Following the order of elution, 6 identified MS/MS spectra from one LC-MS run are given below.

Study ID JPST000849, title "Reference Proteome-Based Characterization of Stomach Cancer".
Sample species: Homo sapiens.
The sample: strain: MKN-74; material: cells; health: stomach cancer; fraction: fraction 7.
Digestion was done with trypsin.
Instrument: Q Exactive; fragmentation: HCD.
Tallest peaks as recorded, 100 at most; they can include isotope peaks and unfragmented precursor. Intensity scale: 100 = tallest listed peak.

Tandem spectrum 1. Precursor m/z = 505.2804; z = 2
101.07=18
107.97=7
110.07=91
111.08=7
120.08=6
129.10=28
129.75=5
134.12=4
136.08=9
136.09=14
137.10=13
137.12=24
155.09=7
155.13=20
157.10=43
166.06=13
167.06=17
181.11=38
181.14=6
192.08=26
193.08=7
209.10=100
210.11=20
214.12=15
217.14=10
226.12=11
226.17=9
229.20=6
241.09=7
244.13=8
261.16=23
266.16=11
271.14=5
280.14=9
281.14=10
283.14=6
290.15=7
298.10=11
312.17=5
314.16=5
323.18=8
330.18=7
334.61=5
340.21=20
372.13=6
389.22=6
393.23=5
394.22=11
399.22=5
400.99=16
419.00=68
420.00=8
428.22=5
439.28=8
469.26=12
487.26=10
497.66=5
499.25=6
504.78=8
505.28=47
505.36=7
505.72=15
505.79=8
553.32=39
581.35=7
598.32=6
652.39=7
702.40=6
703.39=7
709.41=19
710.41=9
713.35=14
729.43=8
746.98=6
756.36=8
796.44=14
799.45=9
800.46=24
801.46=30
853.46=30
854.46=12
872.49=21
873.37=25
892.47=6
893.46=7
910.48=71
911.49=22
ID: VGGSGVNVNAK[Label:13C(6)15N(2)]
Estimated confidence: firm, 99%
Peak identities: 155.13: y1, 226.17: y2, 340.21: y3, 439.28: y4, 553.32: y5, 652.39: y6, 709.41: y7, 796.44: y8, 853.46: y9, 910.48: y10, 157.10: b2, 214.12: b3, 137.12: y1-H2O, 323.18: y3-NH3, 892.47: y10-H2O, 893.46: y10-NH3, 283.14: b4-H2O, 129.10: a2, 505.28: precursor^2, 226.12: internal SGV-H2O, 244.13: internal SGV, 271.14: internal GVN, 710.41: y7 isotope, 854.46: y9 isotope, 911.49: y10 isotope

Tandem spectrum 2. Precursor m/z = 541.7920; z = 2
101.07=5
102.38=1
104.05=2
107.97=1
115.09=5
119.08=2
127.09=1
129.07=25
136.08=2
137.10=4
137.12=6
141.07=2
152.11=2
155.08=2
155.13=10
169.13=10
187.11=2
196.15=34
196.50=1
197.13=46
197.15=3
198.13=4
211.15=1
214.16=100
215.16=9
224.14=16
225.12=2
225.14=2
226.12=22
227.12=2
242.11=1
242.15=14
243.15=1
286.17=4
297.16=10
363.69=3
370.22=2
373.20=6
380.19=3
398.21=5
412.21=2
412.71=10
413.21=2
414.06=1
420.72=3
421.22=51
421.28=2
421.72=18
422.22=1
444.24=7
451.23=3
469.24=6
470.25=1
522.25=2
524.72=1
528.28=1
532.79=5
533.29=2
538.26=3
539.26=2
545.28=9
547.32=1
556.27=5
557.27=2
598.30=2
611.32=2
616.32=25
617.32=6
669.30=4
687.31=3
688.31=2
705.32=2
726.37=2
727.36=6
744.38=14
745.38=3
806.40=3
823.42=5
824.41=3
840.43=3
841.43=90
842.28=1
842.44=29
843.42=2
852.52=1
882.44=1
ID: QIPQATASMK[Label:13C(6)15N(2)]
Estimated confidence: firm, 99%
Peak identities: 155.13: y1, 286.17: y2, 373.20: y3, 444.24: y4, 545.28: y5, 616.32: y6, 744.38: y7, 841.43: y8, 421.22: y8^2, 242.15: b2, 137.12: y1-H2O, 726.37: y7-H2O, 727.36: y7-NH3, 363.69: y7-H2O^2, 823.42: y8-H2O, 412.21: y8-H2O^2, 412.71: y8-NH3^2, 224.14: b2-H2O, 225.12: b2-NH3, 101.07: a1, 214.16: a2, 532.79: precursor-H2O^2, 198.13: internal PQ-CO, 211.15: internal IP, 226.12: internal PQ, 297.16: internal PQA, 398.21: internal PQAT, 469.24: internal PQATA, 556.27: internal PQATAS, 104.05: imm M, 215.16: a2 isotope, 225.14: b2-H2O isotope, 227.12: internal PQ isotope, 413.21: y8-NH3^2 isotope, 421.72: y8^2 isotope, 422.22: y8^2 2nd isotope, 470.25: internal PQATA isotope, 533.29: precursor-H2O^2 isotope, 557.27: internal PQATAS isotope, 617.32: y6 isotope, 745.38: y7 isotope, 824.41: y8-H2O isotope, 842.44: y8 isotope

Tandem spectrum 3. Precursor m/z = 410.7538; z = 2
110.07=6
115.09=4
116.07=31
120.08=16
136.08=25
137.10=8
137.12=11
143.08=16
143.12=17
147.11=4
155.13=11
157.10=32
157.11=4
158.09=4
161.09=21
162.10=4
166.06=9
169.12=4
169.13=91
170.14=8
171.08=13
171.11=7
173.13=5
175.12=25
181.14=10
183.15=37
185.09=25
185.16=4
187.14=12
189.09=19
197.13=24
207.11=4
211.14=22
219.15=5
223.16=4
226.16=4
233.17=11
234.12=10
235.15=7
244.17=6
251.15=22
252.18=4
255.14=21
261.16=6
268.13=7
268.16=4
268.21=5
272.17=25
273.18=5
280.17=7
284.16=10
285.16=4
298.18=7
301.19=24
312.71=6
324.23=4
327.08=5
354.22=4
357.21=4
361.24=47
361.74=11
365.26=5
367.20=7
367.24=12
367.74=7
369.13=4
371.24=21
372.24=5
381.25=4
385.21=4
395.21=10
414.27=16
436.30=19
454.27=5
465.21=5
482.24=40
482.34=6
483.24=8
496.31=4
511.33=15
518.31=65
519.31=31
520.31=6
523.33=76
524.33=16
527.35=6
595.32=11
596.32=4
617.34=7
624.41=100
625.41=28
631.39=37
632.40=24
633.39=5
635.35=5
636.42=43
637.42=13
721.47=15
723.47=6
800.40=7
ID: SPLSALAR[Label:13C(6)]
Estimated confidence: firm, 99%
Peak identities: 181.14: y1, 252.18: y2, 365.26: y3, 436.30: y4, 523.33: y5, 636.42: y6, 367.24: y7^2, 185.09: b2, 298.18: b3, 385.21: b4, 235.15: y2-NH3, 280.17: b3-H2O, 367.20: b4-H2O, 157.10: a2, 357.21: a4, 367.74: y7^2 isotope, 524.33: y5 isotope, 637.42: y6 isotope

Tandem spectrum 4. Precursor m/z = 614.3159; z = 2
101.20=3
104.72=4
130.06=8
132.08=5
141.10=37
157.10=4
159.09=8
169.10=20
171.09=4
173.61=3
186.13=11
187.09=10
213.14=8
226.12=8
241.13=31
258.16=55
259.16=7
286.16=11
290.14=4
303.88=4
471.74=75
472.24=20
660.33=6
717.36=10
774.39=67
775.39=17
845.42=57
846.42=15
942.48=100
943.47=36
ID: WVPAGGSTGFSR[Label:13C(6)]
Estimated confidence: good, 90%
Peak identities: 717.36: y7, 774.39: y8, 845.42: y9, 942.48: y10, 471.74: y10^2, 286.16: b2, 258.16: a2, 141.10: internal PA-CO, 169.10: internal PA, 226.12: internal PAG, 159.09: imm W, 259.16: a2 isotope, 472.24: y10^2 isotope, 775.39: y8 isotope

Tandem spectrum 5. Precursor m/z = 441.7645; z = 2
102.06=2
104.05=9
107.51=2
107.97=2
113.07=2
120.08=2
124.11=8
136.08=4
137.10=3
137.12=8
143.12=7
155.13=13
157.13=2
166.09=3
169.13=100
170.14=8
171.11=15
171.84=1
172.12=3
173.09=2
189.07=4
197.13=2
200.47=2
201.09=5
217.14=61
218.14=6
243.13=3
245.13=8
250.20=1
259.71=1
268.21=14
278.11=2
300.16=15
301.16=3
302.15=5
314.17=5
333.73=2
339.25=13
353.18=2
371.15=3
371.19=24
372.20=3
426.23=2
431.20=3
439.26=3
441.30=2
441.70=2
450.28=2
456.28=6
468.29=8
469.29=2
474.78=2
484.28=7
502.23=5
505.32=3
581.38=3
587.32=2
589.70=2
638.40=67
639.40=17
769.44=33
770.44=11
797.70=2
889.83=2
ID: LMGLEALK[Label:13C(6)15N(2)]
Estimated confidence: firm, 99%
Peak identities: 155.13: y1, 268.21: y2, 339.25: y3, 468.29: y4, 581.38: y5, 638.40: y6, 769.44: y7, 245.13: b2, 302.15: b3, 137.12: y1-H2O, 250.20: y2-H2O, 450.28: y4-H2O, 217.14: a2, 143.12: internal GL-CO, 171.11: internal GL, 173.09: internal EA-CO, 189.07: internal MG, 201.09: internal EA, 243.13: internal LE, 300.16: internal GLE, 314.17: internal LEA, 371.19: internal GLEA, 431.20: internal MGLE, 102.06: imm E, 104.05: imm M, 172.12: internal GL isotope, 218.14: a2 isotope, 301.16: internal GLE isotope, 372.20: internal GLEA isotope, 639.40: y6 isotope, 770.44: y7 isotope

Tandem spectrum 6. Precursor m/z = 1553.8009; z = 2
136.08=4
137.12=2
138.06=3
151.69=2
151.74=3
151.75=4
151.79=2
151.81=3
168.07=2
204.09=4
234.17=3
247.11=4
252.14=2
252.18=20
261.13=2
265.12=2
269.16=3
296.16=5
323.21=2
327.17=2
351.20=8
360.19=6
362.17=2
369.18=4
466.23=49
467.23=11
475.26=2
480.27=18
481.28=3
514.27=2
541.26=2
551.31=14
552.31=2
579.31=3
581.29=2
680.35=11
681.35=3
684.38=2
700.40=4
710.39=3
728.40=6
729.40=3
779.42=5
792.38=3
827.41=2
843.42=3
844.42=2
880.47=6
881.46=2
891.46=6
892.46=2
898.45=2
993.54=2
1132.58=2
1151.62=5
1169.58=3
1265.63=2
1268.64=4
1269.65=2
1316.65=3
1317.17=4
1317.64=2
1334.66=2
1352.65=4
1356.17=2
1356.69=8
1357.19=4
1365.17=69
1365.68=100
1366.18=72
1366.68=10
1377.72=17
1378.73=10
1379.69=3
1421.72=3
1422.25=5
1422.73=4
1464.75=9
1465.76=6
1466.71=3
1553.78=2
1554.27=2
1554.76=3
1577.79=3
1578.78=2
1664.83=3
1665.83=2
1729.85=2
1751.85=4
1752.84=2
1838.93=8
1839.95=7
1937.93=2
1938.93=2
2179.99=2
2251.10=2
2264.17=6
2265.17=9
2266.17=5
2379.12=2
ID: YTLPPGVDPTQVSSSLSPEGTLTVEAPMPK[Label:13C(6)15N(2)]
Estimated confidence: firm, 99%
Peak identities: 252.18: y2, 480.27: y4, 551.31: y5, 680.35: y6, 779.42: y7, 880.47: y8, 993.54: y9, 1151.62: y11, 1377.72: y13, 1464.75: y14, 1664.83: y16, 1838.93: y18, 2264.17: y22, 1132.58: y22^2, 1316.65: y26^2, 1365.17: y27^2, 1421.72: y28^2, 265.12: b2, 475.26: b4, 728.40: b7, 843.42: b8, 1169.58: b11, 1268.64: b12, 1729.85: b17, 137.12: y1-H2O, 234.17: y2-H2O, 1356.17: y27-H2O^2, 1356.69: y27-NH3^2, 247.11: b2-H2O, 360.19: b3-H2O, 710.39: b7-H2O, 1937.93: b19-H2O, 700.40: a7, 1553.78: precursor^2, 252.14: internal PPG, 327.17: internal PTQ, 351.20: internal PPGV, 369.18: internal PGVD, 466.23: internal PPGVD, 136.08: imm Y, 467.23: internal PPGVD isotope, 481.28: y4 isotope, 552.31: y5 isotope, 681.35: y6 isotope, 844.42: b8 isotope, 1269.65: b12 isotope, 1357.19: y27-NH3^2 isotope, 1365.68: y27^2 isotope, 1366.18: y27^2 2nd isotope, 1366.68: y27^2 3rd isotope, 1378.73: y13 isotope, 1465.76: y14 isotope, 1665.83: y16 isotope, 1839.95: y18 isotope, 1938.93: b19-H2O isotope, 2265.17: y22 isotope, 2266.17: y22 2nd isotope